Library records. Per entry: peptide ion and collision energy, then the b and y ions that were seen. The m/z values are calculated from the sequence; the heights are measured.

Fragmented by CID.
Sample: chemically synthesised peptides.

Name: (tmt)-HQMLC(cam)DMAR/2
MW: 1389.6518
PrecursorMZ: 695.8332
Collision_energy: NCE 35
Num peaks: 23
246.156 1 y2
326.631 1 y5^2+
367.229 18 b1
370.210 3 b4^2+
377.197 65 y3
448.693 1 y7^2+
450.225 3 b5^2+
492.223 6 y4
495.288 22 b2
507.739 42 b6^2+
512.722 1 y8^2+
573.259 8 b7^2+
608.777 9 b8^2+
626.328 16 b3
652.254 25 y5
739.412 22 b4
765.338 12 y6
896.379 29 y7
899.443 8 b5
1014.470 100 b6
1024.437 42 y8
1145.510 10 b7
1216.547 15 b8

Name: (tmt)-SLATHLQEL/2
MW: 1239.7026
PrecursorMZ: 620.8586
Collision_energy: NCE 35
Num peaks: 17
317.202 2 b1
370.219 19 b5^2+
370.701 14 y6^2+
389.203 4 y3
406.219 1 y7^2+
426.761 21 b6^2+
430.286 2 b2
490.790 83 b7^2+
501.323 5 b3
502.287 4 y4
555.311 100 b8^2+
602.371 13 b4
639.346 3 y5
739.430 20 b5
740.394 8 y6
852.514 28 b6
980.573 1 b7

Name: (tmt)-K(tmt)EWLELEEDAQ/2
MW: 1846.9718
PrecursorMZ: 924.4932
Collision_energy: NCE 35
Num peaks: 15
572.842 12 b5^2+
587.428 2 b1
629.384 8 b6^2+
693.905 19 b7^2+
716.471 4 b2
758.427 18 b8^2+
815.940 100 b9^2+
851.459 32 b10^2+
902.550 4 b3
1015.634 4 b4
1144.677 6 b5
1257.761 4 b6
1386.803 3 b7
1630.873 1 b9
1701.910 1 b10

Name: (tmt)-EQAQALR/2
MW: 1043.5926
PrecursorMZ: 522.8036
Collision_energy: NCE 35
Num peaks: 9
175.119 30 y1
288.203 8 y2
343.701 17 y6^2+
359.240 35 y3
487.299 36 y4
558.336 29 y5
686.394 93 y6
757.404 100 b5
870.488 69 b6

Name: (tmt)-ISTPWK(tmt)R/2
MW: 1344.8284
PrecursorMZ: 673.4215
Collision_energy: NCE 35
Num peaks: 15
343.254 39 b1
408.258 12 y4^2+
430.286 28 b2
458.782 5 y5^2+
502.298 11 y6^2+
531.334 38 b3
532.377 11 y2
586.366 38 b6^2+
628.387 6 b4
718.456 3 y3
814.466 8 b5
815.509 62 y4
916.557 20 y5
1003.589 100 y6
1171.724 55 b6

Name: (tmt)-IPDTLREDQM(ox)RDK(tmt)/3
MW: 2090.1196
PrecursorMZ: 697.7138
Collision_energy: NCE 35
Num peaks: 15
343.254 22 b1
376.276 89 y1
461.753 22 y5^2+
519.266 11 y6^2+
555.334 67 b3
585.322 56 b8^2+
649.351 11 b9^2+
656.382 33 b4
661.838 33 y8^2+
769.466 78 b5
826.417 56 y11^2+
858.433 100 b12^2+
874.944 56 y12^2+
922.498 22 y5
1169.636 22 b8

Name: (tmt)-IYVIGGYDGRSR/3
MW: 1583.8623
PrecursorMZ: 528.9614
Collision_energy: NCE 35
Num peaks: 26
175.119 9 y1
209.630 1 y3^2+
238.140 100 y4^2+
262.151 15 y2
295.654 4 y5^2+
343.254 9 b1
377.186 10 y6^2+
405.696 11 y7^2+
418.252 5 y3
434.207 22 y8^2+
475.274 67 y4
490.749 12 y9^2+
506.318 27 b2
540.283 5 y10^2+
590.300 8 y5
605.386 68 b3
621.815 47 y11^2+
662.367 9 b10^2+
705.883 15 b11^2+
718.470 20 b4
775.492 11 b5
810.385 5 y7
832.513 15 b6
867.407 2 y8
995.576 2 b7
1110.603 29 b8

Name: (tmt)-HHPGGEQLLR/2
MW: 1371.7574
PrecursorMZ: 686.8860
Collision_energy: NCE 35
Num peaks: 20
358.208 1 y6^2+
367.229 31 b1
401.287 1 y3
422.717 1 b6^2+
435.246 2 y8^2+
486.746 10 b7^2+
503.775 5 y9^2+
504.288 41 b2
529.346 15 y4
543.288 10 b8^2+
599.830 5 b9^2+
658.388 4 y5
715.410 3 y6
772.431 6 y7
844.426 9 b6
869.484 100 y8
972.485 2 b7
1006.543 46 y9
1085.569 3 b8
1198.653 5 b9

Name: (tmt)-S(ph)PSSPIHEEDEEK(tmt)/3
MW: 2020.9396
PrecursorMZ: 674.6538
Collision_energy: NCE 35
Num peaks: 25
375.198 4 y4^2+
376.276 50 y1
397.169 32 b1
494.221 13 b2
504.240 4 y6^2+
505.318 38 y2
508.244 35 b7^2+
572.766 70 b8^2+
581.253 11 b3
629.312 24 y8^2+
634.361 62 y3
637.287 54 b9^2+
668.285 6 b4
677.838 2 y9^2+
694.800 33 b10^2+
721.354 18 y10^2+
749.388 45 y4
759.322 36 b11^2+
765.338 7 b5
813.396 100 y12^2+
823.843 13 b12^2+
878.422 87 b6
1007.473 45 y6
1015.481 4 b7
1144.524 9 b8

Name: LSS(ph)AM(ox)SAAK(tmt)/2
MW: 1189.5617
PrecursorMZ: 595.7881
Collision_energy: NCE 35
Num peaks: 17
201.123 2 b2
368.122 4 b3
376.276 31 y1
412.231 4 y6^2+
439.159 7 b4
447.313 100 y2
495.730 5 y7^2+
518.350 21 y3
539.246 9 y8^2+
586.194 66 b5
605.382 29 y4
673.226 3 b6
744.263 4 b7
752.417 12 y5
815.300 6 b8
823.455 3 y6
990.453 2 y7

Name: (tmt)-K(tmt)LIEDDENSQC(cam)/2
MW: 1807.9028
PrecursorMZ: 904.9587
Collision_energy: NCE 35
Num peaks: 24
307.107 3 y2
394.139 5 y3
508.182 3 y4
529.337 93 b5^2+
586.850 91 b6^2+
587.428 78 b1
637.225 7 y5
651.371 42 b7^2+
700.512 23 b2
708.393 79 b8^2+
752.252 85 y6
813.596 31 b3
815.938 100 b10^2+
867.279 2 y7
942.639 27 b4
996.321 4 y8
1057.666 56 b5
1109.405 2 y9
1172.693 44 b6
1222.489 3 y10
1301.735 20 b7
1415.778 22 b8
1502.810 15 b9
1630.869 4 b10

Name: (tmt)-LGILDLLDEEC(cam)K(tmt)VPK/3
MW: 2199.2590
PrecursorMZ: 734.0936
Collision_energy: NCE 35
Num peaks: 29
244.166 17 y2
343.254 11 b1
350.750 1 y4^2+
400.276 7 b2
430.765 7 y5^2+
495.286 9 y6^2+
513.360 8 b3
559.807 30 y7^2+
617.321 15 y8^2+
626.444 17 b4
673.863 4 y9^2+
700.492 12 y4
741.471 15 b5
787.919 13 y11^2+
844.461 5 y12^2+
854.555 22 b6
860.523 10 y5
901.003 3 y13^2+
929.523 50 b12^2+
967.639 16 b7
979.058 100 b13^2+
989.565 2 y6
1027.584 2 b14^2+
1082.666 26 b8
1118.608 5 y7
1211.708 5 b9
1233.635 4 y8
1340.751 7 b10
1500.782 1 b11

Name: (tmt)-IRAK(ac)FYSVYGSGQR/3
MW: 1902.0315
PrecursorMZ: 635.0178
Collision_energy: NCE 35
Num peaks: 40
250.181 5 b2^2+
252.630 1 y5^2+
285.700 2 b3^2+
303.178 2 y2
334.162 3 y6^2+
343.254 8 b1
360.199 6 y3
370.753 8 b4^2+
427.212 1 y8^2+
444.287 16 b5^2+
447.231 14 y4
499.355 1 b2
504.252 66 y5
508.743 8 y9^2+
525.819 46 b6^2+
569.335 100 b7^2+
570.393 42 b3
582.278 5 y10^2+
618.869 60 b8^2+
667.316 99 y6
700.400 52 b9^2+
702.849 3 y12^2+
728.911 43 b10^2+
740.498 5 b4
766.384 34 y7
772.427 29 b11^2+
780.900 13 y13^2+
800.938 17 b12^2+
853.416 44 y8
864.967 45 b13^2+
887.566 14 b5
1016.480 15 y9
1050.630 7 b6
1137.662 8 b7
1163.548 4 y10
1236.730 9 b8
1333.654 1 y11
1399.794 1 b9
1404.691 2 y12
1600.869 1 b12

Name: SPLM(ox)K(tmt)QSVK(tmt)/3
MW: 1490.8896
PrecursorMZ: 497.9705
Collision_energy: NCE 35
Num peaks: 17
185.092 5 b2
281.692 3 y3^2+
298.176 11 b3
345.721 5 y4^2+
376.276 100 y1
401.738 68 b5^2+
445.212 26 b4
465.768 68 b6^2+
475.344 68 y2
509.284 27 b7^2+
524.350 64 y5^2+
558.818 29 b8^2+
562.376 70 y3
597.868 58 y6^2+
654.410 18 y7^2+
690.435 32 y4
802.469 6 b5